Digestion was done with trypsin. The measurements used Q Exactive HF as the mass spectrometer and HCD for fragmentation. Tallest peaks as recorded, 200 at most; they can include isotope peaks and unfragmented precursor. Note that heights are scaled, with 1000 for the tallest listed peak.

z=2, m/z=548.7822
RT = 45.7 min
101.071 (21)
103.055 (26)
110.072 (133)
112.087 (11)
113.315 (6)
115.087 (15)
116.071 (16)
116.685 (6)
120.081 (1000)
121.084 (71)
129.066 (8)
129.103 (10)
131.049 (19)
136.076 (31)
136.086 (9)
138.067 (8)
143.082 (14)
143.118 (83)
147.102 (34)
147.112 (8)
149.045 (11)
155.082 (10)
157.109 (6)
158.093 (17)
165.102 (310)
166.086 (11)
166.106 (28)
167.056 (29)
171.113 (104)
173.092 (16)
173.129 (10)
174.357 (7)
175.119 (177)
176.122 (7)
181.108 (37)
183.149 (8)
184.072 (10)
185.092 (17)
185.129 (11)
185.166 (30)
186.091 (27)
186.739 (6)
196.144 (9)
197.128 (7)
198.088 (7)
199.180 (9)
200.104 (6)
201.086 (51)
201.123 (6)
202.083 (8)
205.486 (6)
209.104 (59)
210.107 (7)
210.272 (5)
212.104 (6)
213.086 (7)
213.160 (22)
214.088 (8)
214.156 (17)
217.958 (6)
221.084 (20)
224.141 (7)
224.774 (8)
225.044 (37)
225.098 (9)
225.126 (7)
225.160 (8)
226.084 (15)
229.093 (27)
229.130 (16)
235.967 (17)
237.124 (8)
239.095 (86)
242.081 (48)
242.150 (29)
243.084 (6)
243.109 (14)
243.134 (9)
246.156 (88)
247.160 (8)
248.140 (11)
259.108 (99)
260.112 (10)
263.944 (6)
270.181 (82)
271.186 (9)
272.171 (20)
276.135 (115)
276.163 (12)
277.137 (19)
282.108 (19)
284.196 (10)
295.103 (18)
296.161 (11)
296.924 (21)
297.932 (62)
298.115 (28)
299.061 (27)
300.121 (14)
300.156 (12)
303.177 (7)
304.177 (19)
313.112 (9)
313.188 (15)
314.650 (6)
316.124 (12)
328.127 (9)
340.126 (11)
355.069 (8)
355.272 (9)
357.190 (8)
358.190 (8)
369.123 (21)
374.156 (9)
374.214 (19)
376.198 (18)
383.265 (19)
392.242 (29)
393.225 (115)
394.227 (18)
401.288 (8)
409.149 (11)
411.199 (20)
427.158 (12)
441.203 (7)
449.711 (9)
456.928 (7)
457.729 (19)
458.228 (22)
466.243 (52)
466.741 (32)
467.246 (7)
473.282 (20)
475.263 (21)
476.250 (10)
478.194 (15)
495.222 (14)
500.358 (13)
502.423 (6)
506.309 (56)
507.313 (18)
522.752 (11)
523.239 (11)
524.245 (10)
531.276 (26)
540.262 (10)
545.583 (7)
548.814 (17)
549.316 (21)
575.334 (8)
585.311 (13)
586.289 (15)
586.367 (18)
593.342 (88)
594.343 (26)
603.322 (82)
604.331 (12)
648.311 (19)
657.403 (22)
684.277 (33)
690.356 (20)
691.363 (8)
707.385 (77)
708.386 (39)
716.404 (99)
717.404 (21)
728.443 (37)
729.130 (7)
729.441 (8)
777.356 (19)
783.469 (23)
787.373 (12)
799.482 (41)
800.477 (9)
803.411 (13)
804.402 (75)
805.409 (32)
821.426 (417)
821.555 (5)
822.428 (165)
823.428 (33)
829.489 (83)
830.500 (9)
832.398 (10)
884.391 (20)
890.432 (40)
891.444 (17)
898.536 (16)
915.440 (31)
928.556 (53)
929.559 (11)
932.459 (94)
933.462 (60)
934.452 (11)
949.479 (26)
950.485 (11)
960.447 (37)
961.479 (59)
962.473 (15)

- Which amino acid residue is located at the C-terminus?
  Arginine (R).

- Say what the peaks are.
  175.119 y1 +R
246.156 y2 +A
393.225 y3 +F
506.309 y4 +L
593.342 y5 +S
707.385 y6 +N
821.426 y7 +N
949.479 y8 +Q
276.135 b2 +FQ
157.109 y1-H2O
158.093 y1-NH3
229.130 y2-NH3
376.198 y3-NH3
575.334 y5-H2O
690.356 y6-NH3
803.411 y7-H2O
804.402 y7-NH3
932.459 y8-NH3
466.243 y8-H2O²⁺
259.108 b2-NH3
248.140 a2
540.262 precursor-NH3²⁺
173.129 internal SL-CO
184.072 internal NS-H2O
201.123 internal SL
202.083 internal NS
229.093 internal NN
243.109 internal QN
298.115 internal NNS-H2O
316.124 internal NNS
101.071 imm(Q)
112.087 imm(R-NH3)
120.081 imm(F)
121.084 imm(F) iso1
176.122 y1 iso1
247.160 y2 iso1
260.112 b2-NH3 iso1
277.137 b2 iso1
394.227 y3 iso1
466.741 y8-H2O²⁺ iso1
467.246 y8-H2O²⁺ iso2
507.313 y4 iso1
594.343 y5 iso1
691.363 y6-NH3 iso1
708.386 y6 iso1
805.409 y7-NH3 iso1
822.428 y7 iso1
823.428 y7 iso2
933.462 y8-NH3 iso1
950.485 y8 iso1

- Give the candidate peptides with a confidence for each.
  FQNNSLFAR (very strong)